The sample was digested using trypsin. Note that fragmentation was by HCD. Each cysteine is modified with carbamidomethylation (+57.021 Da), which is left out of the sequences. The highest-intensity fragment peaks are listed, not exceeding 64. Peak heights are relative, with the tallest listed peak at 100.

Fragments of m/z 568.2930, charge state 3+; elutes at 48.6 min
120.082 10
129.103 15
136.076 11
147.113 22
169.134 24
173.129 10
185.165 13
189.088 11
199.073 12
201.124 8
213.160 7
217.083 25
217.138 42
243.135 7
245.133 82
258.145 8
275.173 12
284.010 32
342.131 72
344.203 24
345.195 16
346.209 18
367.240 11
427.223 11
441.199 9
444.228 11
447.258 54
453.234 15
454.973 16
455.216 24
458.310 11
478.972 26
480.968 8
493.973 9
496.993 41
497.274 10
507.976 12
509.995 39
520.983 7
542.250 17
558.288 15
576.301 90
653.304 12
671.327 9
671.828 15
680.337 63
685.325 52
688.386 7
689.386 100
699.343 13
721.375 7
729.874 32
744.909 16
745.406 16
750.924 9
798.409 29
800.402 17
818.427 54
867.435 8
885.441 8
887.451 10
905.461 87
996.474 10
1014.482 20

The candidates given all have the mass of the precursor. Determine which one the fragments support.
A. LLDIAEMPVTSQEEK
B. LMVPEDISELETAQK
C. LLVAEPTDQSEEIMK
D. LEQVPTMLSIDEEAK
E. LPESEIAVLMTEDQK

B, LMVPEDISELETAQK. The counts of b and y ions that match are 1 for A, 18 for B, 1 for C, 2 for D and 3 for E.

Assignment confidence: firm
Fragment assignments: y1 147.113; y2 275.173; y3 346.209; y4 447.258; y5 576.301; y6 689.386; y6²⁺ 345.195; y7 818.427; y8 905.461; y8²⁺ 453.234; y12²⁺ 680.337; y13²⁺ 729.874; b2 245.133; b3 344.203; b6 685.325; b7 798.409; b8 885.441; b9 1014.482; y1-H2O 129.103; y2-NH3 258.145; y5-H2O 558.288; y8-H2O 887.451; y8-H2O²⁺ 444.228; y12-H2O²⁺ 671.327; y12-NH3²⁺ 671.828; b8-H2O 867.435; b9-H2O 996.474; a2 217.138; int(IS-CO) 173.129; int(SE-CO) 189.088; int(SE-H2O) 199.073; int(IS) 201.124; int(SE) 217.083; int(EL) 243.135; int(PED) 342.131; int(VPED) 441.199; int(PEDI) 455.216; int(PEDIS) 542.250